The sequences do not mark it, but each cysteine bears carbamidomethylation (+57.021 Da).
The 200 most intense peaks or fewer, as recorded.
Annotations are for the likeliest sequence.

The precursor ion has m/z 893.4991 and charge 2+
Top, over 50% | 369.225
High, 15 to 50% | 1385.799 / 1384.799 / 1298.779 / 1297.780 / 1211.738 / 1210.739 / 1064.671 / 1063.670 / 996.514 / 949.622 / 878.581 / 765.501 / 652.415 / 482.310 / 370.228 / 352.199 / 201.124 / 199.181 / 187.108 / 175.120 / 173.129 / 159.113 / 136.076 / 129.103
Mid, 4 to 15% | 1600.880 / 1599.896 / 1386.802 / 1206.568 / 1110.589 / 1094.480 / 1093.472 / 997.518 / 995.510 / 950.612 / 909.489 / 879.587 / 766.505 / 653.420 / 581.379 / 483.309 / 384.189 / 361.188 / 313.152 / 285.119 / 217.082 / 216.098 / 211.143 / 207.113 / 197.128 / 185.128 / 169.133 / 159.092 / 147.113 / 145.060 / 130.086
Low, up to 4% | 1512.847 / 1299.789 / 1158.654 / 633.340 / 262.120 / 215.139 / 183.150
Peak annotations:
145.060  int. SG
159.113  a2
175.120  y1
183.150  int. LP-CO
185.128  int. AL
187.108  b2
211.143  int. LP
216.098  int. SGA
262.120  int. FN
313.152  b4-H2O
352.199  y3-NH3
369.225  y3
370.228  y3 isotope
384.189  b5-H2O
482.310  y4
581.379  y5
652.415  y6
653.420  y6 isotope
765.501  y7
766.505  y7 isotope
878.581  y8
879.587  y8 isotope
949.622  y9
1063.670  y10
1064.671  y10 isotope
1210.739  y11
1211.738  y11 isotope
1384.799  y13
1385.799  y13 isotope
1386.802  y13 2nd isotope
1512.847  y15
1599.896  y16
Best candidate: SVSGASSFNALLAVLPPR (99%)
Modifications: none | Formula: C80H132N22O24 | Intensity explained: 65% | Backbone bonds with an ion: 13 of 17 | Measured neutral mass: 1784.984 Da | Order not fixed by the main ion series: S1-V2, G4-A5

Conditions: Source organism: Arabidopsis thaliana. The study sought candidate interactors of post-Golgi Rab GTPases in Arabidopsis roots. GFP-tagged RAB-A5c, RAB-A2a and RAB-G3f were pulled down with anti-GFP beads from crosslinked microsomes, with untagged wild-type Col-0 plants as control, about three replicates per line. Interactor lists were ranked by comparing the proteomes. Sample details: strain: Col-0; material: roots; treatment: naphthyl acetic acid; dose: 5 µM; time: 3 days after treatment (17 days growth); medium: 0.3x Murashige and Skoog, 1% sucrose, liquid; extract: anti-GFP co-immunoprecipitation of crosslinked microsomes. enzyme=trypsin. Acquisition instrument: Q Exactive.